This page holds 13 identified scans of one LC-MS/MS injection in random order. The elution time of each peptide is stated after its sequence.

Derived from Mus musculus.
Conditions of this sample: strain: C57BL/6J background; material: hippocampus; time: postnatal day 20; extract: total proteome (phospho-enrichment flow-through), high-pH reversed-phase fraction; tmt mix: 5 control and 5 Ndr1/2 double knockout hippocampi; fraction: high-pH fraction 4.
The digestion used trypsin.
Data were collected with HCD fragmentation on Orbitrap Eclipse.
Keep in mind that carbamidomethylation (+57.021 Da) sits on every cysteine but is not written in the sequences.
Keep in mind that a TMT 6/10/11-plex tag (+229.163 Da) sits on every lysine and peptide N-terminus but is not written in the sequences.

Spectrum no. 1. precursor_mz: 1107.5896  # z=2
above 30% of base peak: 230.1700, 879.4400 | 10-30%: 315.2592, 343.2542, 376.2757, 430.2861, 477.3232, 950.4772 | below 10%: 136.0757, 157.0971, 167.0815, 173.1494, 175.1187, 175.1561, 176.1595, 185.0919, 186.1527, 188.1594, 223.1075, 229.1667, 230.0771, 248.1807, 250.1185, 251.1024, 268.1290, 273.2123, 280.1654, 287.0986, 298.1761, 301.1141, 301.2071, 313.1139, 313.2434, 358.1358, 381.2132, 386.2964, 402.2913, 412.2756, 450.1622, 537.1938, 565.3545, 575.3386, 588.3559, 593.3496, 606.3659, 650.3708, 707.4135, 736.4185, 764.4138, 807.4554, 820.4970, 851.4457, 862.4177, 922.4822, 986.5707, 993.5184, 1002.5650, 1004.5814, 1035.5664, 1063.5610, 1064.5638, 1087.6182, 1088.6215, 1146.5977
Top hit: ISYGNDALM(ox)PSLTETK [very strong, 99%]
Matched peaks: 376.2757 is y1 +K; 477.3232 is y2 +T; 606.3659 is y3 +E; 707.4135 is y4 +T; 820.4970 is y5 +L; 1004.5814 is y7 +PS; 343.2542 is b1 +I; 430.2861 is b2 +S; 593.3496 is b3 +Y; 650.3708 is b4 +G; 764.4138 is b5 +N; 879.4400 is b6 +D; 950.4772 is b7 +A; 1063.5610 is b8 +L; 588.3559 is y3-H2O; 986.5707 is y7-H2O; 1087.6182 is y8-CH4SO; 412.2756 is b2-H2O; 575.3386 is b3-H2O; 862.4177 is b6-NH3; 1146.5977 is b9-CH4SO; 315.2592 is a1; 402.2913 is a2; 565.3545 is a3; 736.4185 is a5; 851.4457 is a6; 922.4822 is a7; 1035.5664 is a8; 157.0971 is internal PS-CO; 167.0815 is internal PS-H2O; 185.0919 is internal PS; 223.1075 is internal SY-CO; 230.0771 is internal ND; 251.1024 is internal SY; 280.1654 is internal PSL-H2O; 287.0986 is internal GND; 298.1761 is internal PSL; 301.1141 is internal NDA; 358.1358 is internal GNDA; 450.1622 is internal YGND; 136.0757 is immonium Y; 230.1700 is intact tag; 1064.5638 is b8 isotope; 1088.6215 is y8-CH4SO isotope
Recorded at 96.8 min

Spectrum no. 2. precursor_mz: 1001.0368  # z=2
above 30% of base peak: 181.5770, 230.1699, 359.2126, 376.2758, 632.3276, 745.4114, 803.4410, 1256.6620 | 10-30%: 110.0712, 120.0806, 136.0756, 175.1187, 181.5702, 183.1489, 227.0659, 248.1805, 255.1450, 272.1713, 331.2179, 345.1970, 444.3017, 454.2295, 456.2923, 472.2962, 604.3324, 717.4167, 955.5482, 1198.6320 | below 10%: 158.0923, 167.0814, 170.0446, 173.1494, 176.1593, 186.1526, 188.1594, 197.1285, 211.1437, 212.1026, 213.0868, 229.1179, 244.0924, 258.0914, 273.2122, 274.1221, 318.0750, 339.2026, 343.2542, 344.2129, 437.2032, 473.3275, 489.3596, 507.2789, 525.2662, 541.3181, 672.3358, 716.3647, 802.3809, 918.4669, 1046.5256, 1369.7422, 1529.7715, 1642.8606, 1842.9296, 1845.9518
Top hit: ELCLPLQDAFEALPR [very strong, 99%]
Matched peaks: 175.1187 is y1 +R; 272.1713 is y2 +P; 456.2923 is y4 +AL; 803.4410 is y7 +AFE; 918.4669 is y8 +D; 1046.5256 is y9 +Q; 1256.6620 is y11 +PL; 1369.7422 is y12 +L; 1529.7715 is y13 +C; 1642.8606 is y14 +L; 359.2126 is b1 +E; 472.2962 is b2 +L; 632.3276 is b3 +C; 745.4114 is b4 +L; 955.5482 is b6 +PL; 1198.6320 is b8 +QD; 158.0923 is y1-NH3; 255.1450 is y2-NH3; 331.2179 is a1; 444.3017 is a2; 604.3324 is a3; 717.4167 is a4; 183.1489 is internal LP-CO; 211.1437 is internal LP; 244.0924 is internal QD; 274.1221 is internal LC; 339.2026 is internal PLQ; 454.2295 is internal PLQD; 525.2662 is internal PLQDA; 672.3358 is internal PLQDAF; 120.0806 is immonium F; 230.1699 is intact tag
Recorded at 153.7 min

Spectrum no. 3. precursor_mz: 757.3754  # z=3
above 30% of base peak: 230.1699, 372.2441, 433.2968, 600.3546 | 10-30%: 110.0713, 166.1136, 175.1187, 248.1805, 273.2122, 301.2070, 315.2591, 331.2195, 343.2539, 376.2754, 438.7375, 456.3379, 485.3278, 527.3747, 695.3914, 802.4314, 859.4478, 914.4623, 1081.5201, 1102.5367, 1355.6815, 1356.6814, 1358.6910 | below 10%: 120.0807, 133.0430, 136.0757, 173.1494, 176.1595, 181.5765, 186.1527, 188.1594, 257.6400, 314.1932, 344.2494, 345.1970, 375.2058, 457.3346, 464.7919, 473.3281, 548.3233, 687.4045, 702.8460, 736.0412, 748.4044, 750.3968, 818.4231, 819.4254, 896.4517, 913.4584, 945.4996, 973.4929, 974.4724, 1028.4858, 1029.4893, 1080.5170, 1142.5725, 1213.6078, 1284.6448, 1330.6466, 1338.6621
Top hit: LLACDGNEIDTM(ox)FVDRR [very strong, 99%]
Matched peaks: 175.1187 is y1 +R; 331.2195 is y2 +R; 166.1136 is y2^2+; 343.2539 is b1 +L; 456.3379 is b2 +L; 527.3747 is b3 +A; 687.4045 is b4 +C; 802.4314 is b5 +D; 859.4478 is b6 +G; 973.4929 is b7 +N; 1102.5367 is b8 +E; 1330.6466 is b10 +ID; 314.1932 is y2-NH3; 315.2591 is a1; 945.4996 is a7; 736.0412 is precursor-CH4SO^3+; 120.0807 is immonium F; 133.0430 is immonium C(cam); 230.1699 is intact tag
Recorded at 93.8 min

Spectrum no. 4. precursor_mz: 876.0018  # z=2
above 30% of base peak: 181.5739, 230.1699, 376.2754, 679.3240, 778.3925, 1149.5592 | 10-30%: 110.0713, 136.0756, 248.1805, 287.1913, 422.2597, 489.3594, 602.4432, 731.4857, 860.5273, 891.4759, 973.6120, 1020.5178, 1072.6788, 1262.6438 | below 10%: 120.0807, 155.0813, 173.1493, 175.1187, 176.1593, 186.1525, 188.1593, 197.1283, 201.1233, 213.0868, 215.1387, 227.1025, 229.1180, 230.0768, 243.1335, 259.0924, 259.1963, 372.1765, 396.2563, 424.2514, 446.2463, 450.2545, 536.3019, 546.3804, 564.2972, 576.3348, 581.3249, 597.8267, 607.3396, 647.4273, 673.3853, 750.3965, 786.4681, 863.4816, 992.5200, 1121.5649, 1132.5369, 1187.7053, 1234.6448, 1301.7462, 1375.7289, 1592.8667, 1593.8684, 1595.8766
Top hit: GYNDVIEELLK [very strong, 99%]
Matched peaks: 376.2754 is y1 +K; 489.3594 is y2 +L; 602.4432 is y3 +L; 731.4857 is y4 +E; 860.5273 is y5 +E; 973.6120 is y6 +I; 1072.6788 is y7 +V; 1187.7053 is y8 +D; 1301.7462 is y9 +N; 287.1913 is b1 +G; 450.2545 is b2 +Y; 564.2972 is b3 +N; 679.3240 is b4 +D; 778.3925 is b5 +V; 891.4759 is b6 +I; 1020.5178 is b7 +E; 1149.5592 is b8 +E; 1262.6438 is b9 +L; 1375.7289 is b10 +L; 1132.5369 is b8-NH3; 259.1963 is a1; 422.2597 is a2; 536.3019 is a3; 750.3965 is a5; 863.4816 is a6; 992.5200 is a7; 1121.5649 is a8; 1234.6448 is a9; 215.1387 is internal IE-CO; 230.0768 is internal ND; 243.1335 is internal IE; 259.0924 is internal EE; 372.1765 is internal IEE; 136.0756 is immonium Y; 230.1699 is intact tag
Recorded at 145.1 min

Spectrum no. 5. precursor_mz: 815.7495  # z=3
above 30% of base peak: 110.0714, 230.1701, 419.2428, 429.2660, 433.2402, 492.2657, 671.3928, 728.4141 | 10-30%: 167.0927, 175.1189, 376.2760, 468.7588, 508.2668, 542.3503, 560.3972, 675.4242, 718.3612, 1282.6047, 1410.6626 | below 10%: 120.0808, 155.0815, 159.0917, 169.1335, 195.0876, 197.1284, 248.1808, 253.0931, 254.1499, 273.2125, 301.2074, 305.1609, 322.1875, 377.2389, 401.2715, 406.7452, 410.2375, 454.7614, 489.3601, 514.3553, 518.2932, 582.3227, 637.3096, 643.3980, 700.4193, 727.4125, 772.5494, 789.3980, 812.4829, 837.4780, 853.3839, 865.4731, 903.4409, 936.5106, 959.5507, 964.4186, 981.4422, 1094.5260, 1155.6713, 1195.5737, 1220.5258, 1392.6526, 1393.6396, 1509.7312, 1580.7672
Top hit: AQLEGHAVQSTLQSEEWFR [very strong, 99%]
Matched peaks: 175.1189 is y1 +R; 322.1875 is y2 +F; 508.2668 is y3 +W; 637.3096 is y4 +E; 853.3839 is y6 +SE; 981.4422 is y7 +Q; 1094.5260 is y8 +L; 1195.5737 is y9 +T; 1282.6047 is y10 +S; 1410.6626 is y11 +Q; 1509.7312 is y12 +V; 1580.7672 is y13 +A; 301.2074 is b1 +A; 429.2660 is b2 +Q; 542.3503 is b3 +L; 671.3928 is b4 +E; 728.4141 is b5 +G; 865.4731 is b6 +H; 433.2402 is b6^2+; 936.5106 is b7 +A; 468.7588 is b7^2+; 518.2932 is b8^2+ +V; 582.3227 is b9^2+ +Q; 305.1609 is y2-NH3; 964.4186 is y7-NH3; 1392.6526 is y11-H2O; 1393.6396 is y11-NH3; 273.2125 is a1; 401.2715 is a2; 514.3553 is a3; 643.3980 is a4; 700.4193 is a5; 837.4780 is a6; 167.0927 is internal GH-CO; 195.0876 is internal GH; 110.0714 is immonium H; 120.0808 is immonium F; 159.0917 is immonium W; 230.1701 is intact tag
Likely co-fragmented peptide: FDPEANSDDACTYHPGVPVFHDALK, 4+, precursor 815.90. Ions: 376.2760 is y1; 489.3601 is y2; 492.2657 is b2; 560.3972 is y3; 675.4242 is y4; 718.3612 is b4; 789.3980 is b5; 812.4829 is y5; 903.4409 is b6; 959.5507 is y6; 1155.6713 is y8; 1220.5258 is b9
Recorded at 98.4 min

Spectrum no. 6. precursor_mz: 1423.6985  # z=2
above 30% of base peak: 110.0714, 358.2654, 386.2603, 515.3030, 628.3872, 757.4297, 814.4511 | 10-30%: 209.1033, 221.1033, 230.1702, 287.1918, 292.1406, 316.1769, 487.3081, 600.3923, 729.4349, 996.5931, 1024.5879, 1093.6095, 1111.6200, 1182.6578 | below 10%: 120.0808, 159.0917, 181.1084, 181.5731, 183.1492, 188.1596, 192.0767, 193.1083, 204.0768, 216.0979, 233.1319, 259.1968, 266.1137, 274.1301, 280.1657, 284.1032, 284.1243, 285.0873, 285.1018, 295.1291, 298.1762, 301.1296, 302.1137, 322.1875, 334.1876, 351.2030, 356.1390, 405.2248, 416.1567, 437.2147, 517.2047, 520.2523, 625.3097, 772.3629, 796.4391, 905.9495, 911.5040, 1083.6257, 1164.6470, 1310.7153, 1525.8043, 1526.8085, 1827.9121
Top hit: GVEIEGPLSAQTNWDIAHM(ox)ISGFE [very strong, 99%]
Matched peaks: 295.1291 is y2 +FE; 287.1918 is b1 +G; 386.2603 is b2 +V; 515.3030 is b3 +E; 628.3872 is b4 +I; 757.4297 is b5 +E; 814.4511 is b6 +G; 911.5040 is b7 +P; 1024.5879 is b8 +L; 1111.6200 is b9 +S; 1182.6578 is b10 +A; 1310.7153 is b11 +Q; 1525.8043 is b13 +TN; 772.3629 is y7-CH4SO; 796.4391 is b6-H2O; 1093.6095 is b9-H2O; 1164.6470 is b10-H2O; 259.1968 is a1; 358.2654 is a2; 487.3081 is a3; 600.3923 is a4; 729.4349 is a5; 996.5931 is a8; 1083.6257 is a9; 181.1084 is internal AH-CO; 209.1033 is internal AH; 216.0979 is internal TN; 266.1137 is internal EGP-H2O; 280.1657 is internal PLS-H2O; 284.1243 is internal EGP; 285.1018 is internal HM(ox); 298.1762 is internal PLS; 301.1296 is internal NW; 302.1137 is internal WD; 322.1875 is internal IAH; 356.1390 is internal AHM(ox); 416.1567 is internal NWD; 437.2147 is internal DIAH; 517.2047 is internal TNWD; 110.0714 is immonium H; 120.0808 is immonium F; 159.0917 is immonium W; 230.1702 is intact tag; 1526.8085 is b13 isotope
Recorded at 148.2 min

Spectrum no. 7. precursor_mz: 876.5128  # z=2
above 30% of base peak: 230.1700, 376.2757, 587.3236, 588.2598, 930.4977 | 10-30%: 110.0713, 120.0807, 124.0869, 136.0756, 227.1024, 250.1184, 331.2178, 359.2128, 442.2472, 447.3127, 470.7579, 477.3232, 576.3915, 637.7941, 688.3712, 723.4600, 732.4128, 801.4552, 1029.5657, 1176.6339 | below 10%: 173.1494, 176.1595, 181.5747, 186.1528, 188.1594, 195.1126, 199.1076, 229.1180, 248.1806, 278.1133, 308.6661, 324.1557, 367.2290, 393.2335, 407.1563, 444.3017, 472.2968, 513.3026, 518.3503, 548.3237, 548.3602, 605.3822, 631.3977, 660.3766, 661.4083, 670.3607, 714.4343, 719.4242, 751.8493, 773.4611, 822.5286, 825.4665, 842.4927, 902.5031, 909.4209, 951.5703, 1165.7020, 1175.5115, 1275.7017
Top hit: ELDTIEVFVTK [very strong, 99%]
Matched peaks: 376.2757 is y1 +K; 477.3232 is y2 +T; 576.3915 is y3 +V; 723.4600 is y4 +F; 822.5286 is y5 +V; 951.5703 is y6 +E; 1165.7020 is y8 +TI; 359.2128 is b1 +E; 472.2968 is b2 +L; 587.3236 is b3 +D; 688.3712 is b4 +T; 801.4552 is b5 +I; 930.4977 is b6 +E; 1029.5657 is b7 +V; 1176.6339 is b8 +F; 1275.7017 is b9 +V; 670.3607 is b4-H2O; 331.2178 is a1; 444.3017 is a2; 660.3766 is a4; 773.4611 is a5; 902.5031 is a6; 229.1180 is internal LD; 120.0807 is immonium F; 230.1700 is intact tag
Recorded at 132.2 min

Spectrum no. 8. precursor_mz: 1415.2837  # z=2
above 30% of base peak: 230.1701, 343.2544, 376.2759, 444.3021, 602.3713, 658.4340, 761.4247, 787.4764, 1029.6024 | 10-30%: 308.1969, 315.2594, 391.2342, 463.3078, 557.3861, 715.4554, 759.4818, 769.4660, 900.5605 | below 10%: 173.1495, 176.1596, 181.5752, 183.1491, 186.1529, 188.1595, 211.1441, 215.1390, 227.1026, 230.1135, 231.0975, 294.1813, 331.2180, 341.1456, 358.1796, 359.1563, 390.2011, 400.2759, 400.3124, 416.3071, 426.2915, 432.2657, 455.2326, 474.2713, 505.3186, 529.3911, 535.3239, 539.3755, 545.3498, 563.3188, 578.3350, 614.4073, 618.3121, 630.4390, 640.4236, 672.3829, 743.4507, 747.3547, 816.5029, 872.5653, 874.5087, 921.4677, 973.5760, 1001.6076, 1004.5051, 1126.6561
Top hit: ITLTEIEPPLM(ox)TATQETIPEK [very strong, 99%]
Matched peaks: 376.2759 is y1 +K; 505.3186 is y2 +E; 602.3713 is y3 +P; 715.4554 is y4 +I; 816.5029 is y5 +T; 343.2544 is b1 +I; 444.3021 is b2 +T; 557.3861 is b3 +L; 658.4340 is b4 +T; 787.4764 is b5 +E; 900.5605 is b6 +I; 1029.6024 is b7 +E; 1126.6561 is b8 +P; 426.2915 is b2-H2O; 539.3755 is b3-H2O; 640.4236 is b4-H2O; 769.4660 is b5-H2O; 315.2594 is a1; 416.3071 is a2; 529.3911 is a3; 630.4390 is a4; 759.4818 is a5; 872.5653 is a6; 1001.6076 is a7; 183.1491 is internal PL-CO; 211.1441 is internal PL; 215.1390 is internal TL; 227.1026 is internal EP; 230.1135 is internal TQ; 231.0975 is internal TE; 308.1969 is internal PPL; 341.1456 is internal TQE-H2O; 358.1796 is internal PLM(ox); 359.1563 is internal TQE; 455.2326 is internal PPLM(ox); 230.1701 is intact tag
Recorded at 133.3 min

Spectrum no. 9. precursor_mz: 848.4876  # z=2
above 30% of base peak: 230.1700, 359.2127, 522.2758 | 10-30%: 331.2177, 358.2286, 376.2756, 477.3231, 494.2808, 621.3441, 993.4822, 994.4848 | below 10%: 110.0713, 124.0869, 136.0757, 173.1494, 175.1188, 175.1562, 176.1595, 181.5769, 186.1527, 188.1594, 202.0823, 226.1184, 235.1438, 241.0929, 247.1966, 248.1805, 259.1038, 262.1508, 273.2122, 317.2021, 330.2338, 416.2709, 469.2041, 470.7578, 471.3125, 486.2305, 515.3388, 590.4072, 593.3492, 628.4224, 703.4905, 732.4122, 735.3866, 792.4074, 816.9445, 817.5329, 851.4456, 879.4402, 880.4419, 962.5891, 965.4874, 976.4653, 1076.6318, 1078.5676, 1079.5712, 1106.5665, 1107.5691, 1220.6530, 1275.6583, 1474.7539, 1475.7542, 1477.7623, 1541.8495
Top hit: EYVNGSNLITK [very strong, 99%]
Matched peaks: 376.2756 is y1 +K; 477.3231 is y2 +T; 590.4072 is y3 +I; 703.4905 is y4 +L; 817.5329 is y5 +N; 359.2127 is b1 +E; 522.2758 is b2 +Y; 621.3441 is b3 +V; 735.3866 is b4 +N; 792.4074 is b5 +G; 879.4402 is b6 +S; 993.4822 is b7 +N; 1106.5665 is b8 +L; 976.4653 is b7-NH3; 331.2177 is a1; 494.2808 is a2; 593.3492 is a3; 851.4456 is a6; 965.4874 is a7; 1078.5676 is a8; 202.0823 is internal SN; 241.0929 is internal NGS-H2O; 259.1038 is internal NGS; 136.0757 is immonium Y; 230.1700 is intact tag
Recorded at 79.8 min

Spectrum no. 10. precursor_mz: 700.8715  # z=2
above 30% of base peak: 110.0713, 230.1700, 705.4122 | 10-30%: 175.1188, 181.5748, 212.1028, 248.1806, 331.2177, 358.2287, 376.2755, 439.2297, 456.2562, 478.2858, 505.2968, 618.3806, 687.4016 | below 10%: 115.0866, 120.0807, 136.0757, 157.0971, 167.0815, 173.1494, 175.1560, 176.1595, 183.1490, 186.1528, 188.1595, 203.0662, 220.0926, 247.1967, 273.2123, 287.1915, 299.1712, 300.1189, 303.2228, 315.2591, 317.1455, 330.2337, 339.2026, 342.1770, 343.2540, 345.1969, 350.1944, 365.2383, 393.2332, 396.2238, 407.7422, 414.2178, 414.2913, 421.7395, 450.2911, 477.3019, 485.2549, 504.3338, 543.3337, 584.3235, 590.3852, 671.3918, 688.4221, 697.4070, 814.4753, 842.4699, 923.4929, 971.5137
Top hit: QFISHELPNS [very strong, 99%]
Matched peaks: 220.0926 is y2 +NS; 317.1455 is y3 +P; 358.2287 is b1 +Q; 505.2968 is b2 +F; 618.3806 is b3 +I; 705.4122 is b4 +S; 842.4699 is b5 +H; 421.7395 is b5^2+; 971.5137 is b6 +E; 203.0662 is y2-NH3; 300.1189 is y3-NH3; 687.4016 is b4-H2O; 330.2337 is a1; 477.3019 is a2; 590.3852 is a3; 814.4753 is a5; 110.0713 is immonium H; 120.0807 is immonium F; 230.1700 is intact tag
Recorded at 69.3 min

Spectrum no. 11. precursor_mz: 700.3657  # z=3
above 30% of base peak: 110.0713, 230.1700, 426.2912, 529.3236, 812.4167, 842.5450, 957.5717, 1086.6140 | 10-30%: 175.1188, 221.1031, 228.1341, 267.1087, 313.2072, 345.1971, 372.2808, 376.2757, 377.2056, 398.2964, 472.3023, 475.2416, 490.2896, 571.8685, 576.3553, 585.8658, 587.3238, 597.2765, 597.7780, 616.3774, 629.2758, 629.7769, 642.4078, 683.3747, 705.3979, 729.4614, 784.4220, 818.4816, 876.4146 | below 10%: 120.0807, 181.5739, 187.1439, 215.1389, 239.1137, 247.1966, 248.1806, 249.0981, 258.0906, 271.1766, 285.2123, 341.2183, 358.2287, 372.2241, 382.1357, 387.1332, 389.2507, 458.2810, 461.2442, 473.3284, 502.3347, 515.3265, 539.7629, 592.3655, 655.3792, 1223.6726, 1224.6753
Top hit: M(ox)IPCEHEDLLNITLR [very strong, 99%]
Matched peaks: 175.1188 is y1 +R; 389.2507 is y3 +TL; 502.3347 is y4 +I; 616.3774 is y5 +N; 729.4614 is y6 +L; 842.5450 is y7 +L; 957.5717 is y8 +D; 1086.6140 is y9 +E; 1223.6726 is y10 +H; 377.2056 is b1 +M(ox); 490.2896 is b2 +I; 876.4146 is b5 +PCE; 629.2758 is b8^2+ +HED; 271.1766 is y2-NH3; 372.2241 is y3-NH3; 426.2912 is b2-CH4SO; 683.3747 is b4-CH4SO; 812.4167 is b5-CH4SO; 341.2183 is internal LLN; 382.1357 is internal HED; 387.1332 is internal PCE; 110.0713 is immonium H; 230.1700 is intact tag; 629.7769 is b8^2+ isotope; 1224.6753 is y10 isotope
Recorded at 100.3 min

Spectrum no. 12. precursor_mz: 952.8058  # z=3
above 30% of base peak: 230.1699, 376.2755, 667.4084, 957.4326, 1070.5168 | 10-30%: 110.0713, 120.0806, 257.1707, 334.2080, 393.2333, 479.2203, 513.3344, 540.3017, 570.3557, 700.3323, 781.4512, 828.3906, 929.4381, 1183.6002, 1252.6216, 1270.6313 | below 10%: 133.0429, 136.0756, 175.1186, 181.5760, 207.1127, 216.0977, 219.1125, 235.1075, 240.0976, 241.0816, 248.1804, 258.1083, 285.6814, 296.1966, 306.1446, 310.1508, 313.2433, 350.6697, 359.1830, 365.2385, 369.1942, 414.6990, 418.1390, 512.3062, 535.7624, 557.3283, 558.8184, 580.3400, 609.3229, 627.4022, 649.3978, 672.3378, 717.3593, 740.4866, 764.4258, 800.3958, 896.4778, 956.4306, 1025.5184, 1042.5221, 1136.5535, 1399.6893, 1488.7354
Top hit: YFCQEILSFASQQEDNPGHK [very strong, 99%]
Matched peaks: 376.2755 is y1 +K; 513.3344 is y2 +H; 257.1707 is y2^2+; 570.3557 is y3 +G; 285.6814 is y3^2+; 667.4084 is y4 +P; 334.2080 is y4^2+; 781.4512 is y5 +N; 896.4778 is y6 +D; 1025.5184 is y7 +E; 393.2333 is b1 +Y; 540.3017 is b2 +F; 700.3323 is b3 +C; 828.3906 is b4 +Q; 957.4326 is b5 +E; 1070.5168 is b6 +I; 1183.6002 is b7 +L; 1270.6313 is b8 +S; 1488.7354 is b10 +FA; 649.3978 is y4-H2O; 764.4258 is y5-NH3; 1136.5535 is y8-NH3; 1252.6216 is b8-H2O; 1399.6893 is b9-H2O; 365.2385 is a1; 512.3062 is a2; 672.3378 is a3; 800.3958 is a4; 929.4381 is a5; 1042.5221 is a6; 207.1127 is internal SF-CO; 216.0977 is internal SQ; 219.1125 is internal FA; 235.1075 is internal SF; 240.0976 is internal QE-H2O; 258.1083 is internal QE; 306.1446 is internal SFA; 418.1390 is internal CQE; 110.0713 is immonium H; 120.0806 is immonium F; 133.0429 is immonium C(cam); 136.0756 is immonium Y; 230.1699 is intact tag
Recorded at 123.2 min

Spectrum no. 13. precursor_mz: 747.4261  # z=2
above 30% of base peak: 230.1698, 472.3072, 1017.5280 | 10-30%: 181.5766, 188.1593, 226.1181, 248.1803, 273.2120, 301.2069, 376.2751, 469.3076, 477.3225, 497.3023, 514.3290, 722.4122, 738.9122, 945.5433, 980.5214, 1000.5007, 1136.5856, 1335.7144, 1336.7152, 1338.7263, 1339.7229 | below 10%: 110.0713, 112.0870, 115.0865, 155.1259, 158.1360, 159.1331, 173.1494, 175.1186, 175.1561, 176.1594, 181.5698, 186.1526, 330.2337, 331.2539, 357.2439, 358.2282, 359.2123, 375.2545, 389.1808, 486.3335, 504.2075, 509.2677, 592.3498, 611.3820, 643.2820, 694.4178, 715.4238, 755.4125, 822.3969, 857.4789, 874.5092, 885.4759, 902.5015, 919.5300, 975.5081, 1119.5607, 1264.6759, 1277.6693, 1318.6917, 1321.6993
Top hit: AGRPQYDTK [very strong, 99%]
Matched peaks: 376.2751 is y1 +K; 477.3225 is y2 +T; 592.3498 is y3 +D; 755.4125 is y4 +Y; 980.5214 is y6 +PQ; 301.2069 is b1 +A; 358.2282 is b2 +G; 514.3290 is b3 +R; 611.3820 is b4 +P; 902.5015 is b6 +QY; 1017.5280 is b7 +D; 509.2677 is b7^2+; 497.3023 is b3-NH3; 722.4122 is b5-NH3; 885.4759 is b6-NH3; 1000.5007 is b7-NH3; 273.2120 is a1; 330.2337 is a2; 486.3335 is a3; 874.5092 is a6; 738.9122 is precursor-NH3^2+; 389.1808 is internal PQY; 504.2075 is internal PQYD; 112.0870 is immonium R-NH3; 230.1698 is intact tag
Recorded at 29.1 min